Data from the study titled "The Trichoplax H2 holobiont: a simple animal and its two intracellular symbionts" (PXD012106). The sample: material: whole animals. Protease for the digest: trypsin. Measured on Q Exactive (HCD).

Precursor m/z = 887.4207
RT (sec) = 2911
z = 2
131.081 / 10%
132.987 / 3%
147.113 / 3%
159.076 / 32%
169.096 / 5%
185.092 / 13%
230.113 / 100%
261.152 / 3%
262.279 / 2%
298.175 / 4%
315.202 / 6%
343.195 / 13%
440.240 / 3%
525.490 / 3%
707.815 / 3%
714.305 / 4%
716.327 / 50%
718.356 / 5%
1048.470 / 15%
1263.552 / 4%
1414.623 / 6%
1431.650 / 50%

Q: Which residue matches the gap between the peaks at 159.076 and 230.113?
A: Observed 71.037, residue mass 71.037, matched to alanine (A).

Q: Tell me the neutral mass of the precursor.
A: It is 1772.827 Da, since (m/z − 1.00728) × 2 gives that value.

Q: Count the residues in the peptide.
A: Peptide length = 17 residues.

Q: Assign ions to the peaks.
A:
ion	m/z
y1+ +K	147.113
y2+ +N	261.152
y6+	718.356
y9+ +SQD	1048.470
y11+ +SQ	1263.552
y13+ +PA	1431.650
y13++	716.327
b2+ +SA	159.076
b3+ +A	230.113
b4+ +L	343.195
y13-NH3+	1414.623
y13-NH3++	707.815
a2+	131.081
a4+	315.202
int. PA	169.096

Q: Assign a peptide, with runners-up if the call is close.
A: SAALPASQSQDSQQNNK
Chance of being right: 0.99
Could also be: n/a

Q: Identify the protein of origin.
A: FHA domain-containing protein (TRIADDRAFT_53967, B3RMJ2, Trichoplax adhaerens), residues 162 to 178.

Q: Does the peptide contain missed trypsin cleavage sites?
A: The peptide contains none.

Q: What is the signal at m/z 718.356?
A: Identity of m/z 718.356: y6+ - the last 6 residues (SQQNNK), charge 1+.